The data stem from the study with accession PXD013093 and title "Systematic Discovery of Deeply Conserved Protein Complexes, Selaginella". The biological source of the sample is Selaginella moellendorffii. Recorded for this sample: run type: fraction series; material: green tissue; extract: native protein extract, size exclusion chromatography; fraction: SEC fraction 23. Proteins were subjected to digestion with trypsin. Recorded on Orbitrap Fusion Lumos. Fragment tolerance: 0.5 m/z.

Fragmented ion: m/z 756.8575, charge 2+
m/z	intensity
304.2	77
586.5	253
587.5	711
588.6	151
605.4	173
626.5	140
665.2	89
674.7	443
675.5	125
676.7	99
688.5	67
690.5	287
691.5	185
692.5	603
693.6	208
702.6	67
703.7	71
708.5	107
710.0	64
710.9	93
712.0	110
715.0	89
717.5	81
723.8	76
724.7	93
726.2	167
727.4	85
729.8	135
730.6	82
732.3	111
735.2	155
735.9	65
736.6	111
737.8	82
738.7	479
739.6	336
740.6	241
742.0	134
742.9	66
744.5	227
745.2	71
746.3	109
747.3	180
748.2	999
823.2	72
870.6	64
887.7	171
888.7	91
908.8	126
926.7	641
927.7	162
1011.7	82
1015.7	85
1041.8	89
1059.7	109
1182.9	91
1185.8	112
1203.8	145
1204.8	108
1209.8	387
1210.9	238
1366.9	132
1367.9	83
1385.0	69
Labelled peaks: 926.7 y9, 1209.8 y12, 605.4 y12++, 304.2 b2, 587.5 b5, 887.7 b8, 1059.7 b10, 1203.8 b12, 1366.9 b13, 674.7 y13-H2O++, 870.6 b8-NH3, 1185.8 b12-H2O, 626.5 y6 or b6-H2O, 1041.8 y10 or b10-H2O, 748.2 precursor-H2O++, 588.6 b5 M+1, 888.7 b8 M+1, 927.7 y9 M+1, 1204.8 b12 M+1, 1210.9 y12 M+1, 1367.9 b13 M+1
Potential peptides: {"FRPADGNETAGSYK": 0.99}
Chemical formula: C65H97N19O23; Error: -0.0 ppm; Share of listed intensity explained: 46%; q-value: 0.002; Precursor neutral mass: 1511.700 Da; Termini: one end was not made by the enzyme; Residues whose order the peaks leave open: F1-R2, P3-D5, G6-E8, T9-A10, G11-S12